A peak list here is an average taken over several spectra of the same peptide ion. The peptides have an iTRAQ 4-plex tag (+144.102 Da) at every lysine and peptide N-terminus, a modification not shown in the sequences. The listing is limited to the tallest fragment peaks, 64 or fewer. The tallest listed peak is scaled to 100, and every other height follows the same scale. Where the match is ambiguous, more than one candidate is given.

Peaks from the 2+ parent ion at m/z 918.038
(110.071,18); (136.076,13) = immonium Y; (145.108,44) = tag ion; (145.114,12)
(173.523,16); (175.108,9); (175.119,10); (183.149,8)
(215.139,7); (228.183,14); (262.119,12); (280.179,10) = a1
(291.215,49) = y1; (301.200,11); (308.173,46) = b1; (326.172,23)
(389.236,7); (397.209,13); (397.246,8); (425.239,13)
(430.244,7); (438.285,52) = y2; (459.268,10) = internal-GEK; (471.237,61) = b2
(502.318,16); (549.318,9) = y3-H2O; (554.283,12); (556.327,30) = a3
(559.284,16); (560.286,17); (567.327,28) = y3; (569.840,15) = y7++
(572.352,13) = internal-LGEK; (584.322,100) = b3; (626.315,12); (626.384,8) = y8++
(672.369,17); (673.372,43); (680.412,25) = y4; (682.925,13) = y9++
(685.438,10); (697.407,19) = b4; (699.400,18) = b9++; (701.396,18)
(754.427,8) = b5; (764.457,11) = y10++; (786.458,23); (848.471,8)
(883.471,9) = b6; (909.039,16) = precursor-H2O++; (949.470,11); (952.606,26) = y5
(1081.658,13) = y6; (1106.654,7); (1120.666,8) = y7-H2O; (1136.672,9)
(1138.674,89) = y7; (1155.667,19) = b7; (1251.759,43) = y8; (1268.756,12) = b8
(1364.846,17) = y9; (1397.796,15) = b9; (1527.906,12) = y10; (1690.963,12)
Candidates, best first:
1) YYLLGEKIEFK (99%)
PTMs: only the fixed ones
Formula: C81[13C]9H139N16[15N]3O21
Residues whose order the peaks leave open: none

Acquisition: This sample is of Plasmodium falciparum origin. Fragmentation = HCD.